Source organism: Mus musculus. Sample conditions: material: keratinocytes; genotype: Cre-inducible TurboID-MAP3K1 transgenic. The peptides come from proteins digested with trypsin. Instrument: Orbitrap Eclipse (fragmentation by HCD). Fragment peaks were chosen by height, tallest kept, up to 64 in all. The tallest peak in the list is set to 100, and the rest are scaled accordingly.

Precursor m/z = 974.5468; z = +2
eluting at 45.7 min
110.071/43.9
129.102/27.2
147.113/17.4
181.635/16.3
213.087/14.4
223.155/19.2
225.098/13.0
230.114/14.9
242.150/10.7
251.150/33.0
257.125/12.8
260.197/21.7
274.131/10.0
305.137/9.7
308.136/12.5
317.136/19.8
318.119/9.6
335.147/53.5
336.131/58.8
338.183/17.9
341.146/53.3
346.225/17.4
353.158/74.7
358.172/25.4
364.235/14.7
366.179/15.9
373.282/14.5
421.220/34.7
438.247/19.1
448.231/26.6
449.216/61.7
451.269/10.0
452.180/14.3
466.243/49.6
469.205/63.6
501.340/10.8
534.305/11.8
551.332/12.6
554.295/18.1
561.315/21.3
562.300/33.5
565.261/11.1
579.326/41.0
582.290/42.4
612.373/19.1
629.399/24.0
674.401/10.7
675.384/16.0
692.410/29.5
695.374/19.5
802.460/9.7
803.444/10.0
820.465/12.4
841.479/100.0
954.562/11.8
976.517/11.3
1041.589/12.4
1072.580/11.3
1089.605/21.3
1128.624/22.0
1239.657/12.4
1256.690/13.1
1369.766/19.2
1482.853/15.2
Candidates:
1) QSHLLLQSSLPDQQLLK - very strong, 99%
Molecular formula: C86H146N24O27; Calculated mass: 1947.0789 Da; Mass error: +0.1 ppm; Share of listed intensity explained: 84%; Backbone bonds with an ion: 13 of 16; Order taken from the database: Q1-H3, P11-D12
Peak assignments: imm. H at 110.071 | y(1)-H2O at 129.102 | y(1) at 147.113 | int PD at 213.087 | int HL-CO at 223.155 | int SH at 225.098 | int LQ at 242.150 | int HL at 251.150 | int QQ at 257.125 | y(2) at 260.197 | b(3)-H2O at 335.147 | b(3)-NH3 at 336.131 | int SHL at 338.183 | int PDQ at 341.146 | b(3) at 353.158 | int HLL at 364.235 | y(3) at 373.282 | a(4) at 438.247 | b(4)-H2O at 448.231 | b(4)-NH3 at 449.216 | int SHLL at 451.269 | b(4) at 466.243 | int PDQQ at 469.205 | y(4) at 501.340 | a(5) at 551.332 | b(5)-H2O at 561.315 | b(5)-NH3 at 562.300 | b(5) at 579.326 | int PDQQL at 582.290 | y(5)-NH3 at 612.373 | y(5) at 629.399 | b(6)-H2O at 674.401 | b(6)-NH3 at 675.384 | b(6) at 692.410 | int PDQQLL at 695.374 | b(7)-H2O at 802.460 | b(7)-NH3 at 803.444 | b(7) at 820.465 | y(7) at 841.479 | y(8) at 954.562 | b(9)-H2O at 976.517 | y(9) at 1041.589 | b(10)-H2O at 1089.605 | y(10) at 1128.624 | y(11)-NH3 at 1239.657 | y(11) at 1256.690 | y(12) at 1369.766 | y(13) at 1482.853